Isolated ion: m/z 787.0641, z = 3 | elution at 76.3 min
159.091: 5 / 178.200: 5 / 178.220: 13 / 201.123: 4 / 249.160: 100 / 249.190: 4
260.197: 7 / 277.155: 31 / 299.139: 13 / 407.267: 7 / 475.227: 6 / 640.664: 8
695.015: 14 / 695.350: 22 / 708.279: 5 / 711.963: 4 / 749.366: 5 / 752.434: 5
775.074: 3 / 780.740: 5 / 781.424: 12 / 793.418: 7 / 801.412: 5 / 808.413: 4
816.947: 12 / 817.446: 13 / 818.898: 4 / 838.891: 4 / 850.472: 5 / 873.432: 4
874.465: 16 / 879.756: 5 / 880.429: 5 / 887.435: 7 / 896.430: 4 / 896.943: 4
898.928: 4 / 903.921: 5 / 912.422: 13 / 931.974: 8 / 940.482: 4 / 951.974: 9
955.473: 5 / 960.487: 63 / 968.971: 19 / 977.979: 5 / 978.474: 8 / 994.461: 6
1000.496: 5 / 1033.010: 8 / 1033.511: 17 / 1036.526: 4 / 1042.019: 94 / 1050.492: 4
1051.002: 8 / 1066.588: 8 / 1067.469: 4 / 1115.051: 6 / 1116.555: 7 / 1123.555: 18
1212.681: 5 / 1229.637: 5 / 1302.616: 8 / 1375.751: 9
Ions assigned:
| m/z | ion |
|---|---|
| 260.197 | y2 |
| 407.267 | y3 |
| 781.424 | y6 |
| 1212.681 | y9 |
| 1375.751 | y10 |
| 752.434 | y11^2 |
| 816.947 | y12^2 |
| 874.465 | y13^2 |
| 931.974 | y14^2 |
| 960.487 | y15^2 |
| 640.664 | y15^3 |
| 1042.019 | y16^2 |
| 695.015 | y16^3 |
| 1123.555 | y17^2 |
| 749.366 | y17^3 |
| 277.155 | b2 |
| 1050.492 | b16^2 |
| 951.974 | y15-NH3^2 |
| 1033.010 | y16-H2O^2 |
| 1033.511 | y16-NH3^2 |
| 1115.051 | y17-NH3^2 |
| 249.160 | a2 |
| 695.350 | y16^3 13C |
| 817.446 | y12^2 13C |
| 1051.002 | b16^2 13C |
First choice: LYYGDDEKYFRKPYNFLK
Estimated confidence: firm
Elemental formula: C114H159N25O30 | Calculated mass: 2358.1685 Da | Precursor error: +0.8 ppm | Intensity explained: 68% | Bonds covered: 12 of 17

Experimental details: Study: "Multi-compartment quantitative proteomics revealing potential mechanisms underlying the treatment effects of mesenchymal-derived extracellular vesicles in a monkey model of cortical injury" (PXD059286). Sample: Macaca mulatta. Recorded for this sample: material: depleted plasma; health: cortical injury of primary motor cortex; time: 14 days after injury (before second infusion). Digestion protease: trypsin. Acquisition: HCD on Orbitrap Fusion Lumos.